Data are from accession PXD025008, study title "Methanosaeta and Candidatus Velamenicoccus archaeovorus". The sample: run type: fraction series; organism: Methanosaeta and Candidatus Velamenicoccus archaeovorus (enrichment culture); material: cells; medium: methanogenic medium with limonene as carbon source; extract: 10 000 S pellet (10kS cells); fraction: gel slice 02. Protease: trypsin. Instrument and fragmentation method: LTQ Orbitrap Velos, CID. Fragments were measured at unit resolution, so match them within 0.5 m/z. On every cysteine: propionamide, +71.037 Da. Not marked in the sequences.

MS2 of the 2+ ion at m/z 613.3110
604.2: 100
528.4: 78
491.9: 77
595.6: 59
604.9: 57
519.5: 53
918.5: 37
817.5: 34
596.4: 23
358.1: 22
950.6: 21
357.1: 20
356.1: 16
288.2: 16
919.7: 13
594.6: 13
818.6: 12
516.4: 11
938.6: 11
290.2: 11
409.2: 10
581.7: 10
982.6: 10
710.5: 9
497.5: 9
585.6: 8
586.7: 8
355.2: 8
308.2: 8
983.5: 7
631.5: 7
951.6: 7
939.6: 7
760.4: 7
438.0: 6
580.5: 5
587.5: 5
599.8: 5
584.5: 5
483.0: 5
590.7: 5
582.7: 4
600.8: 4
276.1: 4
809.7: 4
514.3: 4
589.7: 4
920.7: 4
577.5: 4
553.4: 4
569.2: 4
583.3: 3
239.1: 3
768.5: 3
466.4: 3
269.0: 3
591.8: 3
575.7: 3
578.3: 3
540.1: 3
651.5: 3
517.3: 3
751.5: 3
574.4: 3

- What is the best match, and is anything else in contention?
  GIHTGEDVELR, firm

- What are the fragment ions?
  prec-H2O++ at 604.2; y9++ at 528.4; y9-H2O++ at 519.5; y8+ at 918.5; y7+ at 817.5; y2+ at 288.2; y8+ isotope at 919.7; y7+ isotope at 818.6; y4+ at 516.4; b9+ at 938.6; b3-H2O+ at 290.2; b4+ at 409.2; b7+ at 710.5; b3+ at 308.2; y5+ at 631.5; b9+ isotope at 939.6; y6+ at 760.4; b5+ at 466.4; y4+ isotope at 517.3

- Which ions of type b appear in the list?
  b3, b4, b5, b7 and b9.

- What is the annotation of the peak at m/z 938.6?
  m/z 938.6 corresponds to b9+, i.e. the first 9 residues (GIHTGEDVE), charge 1+.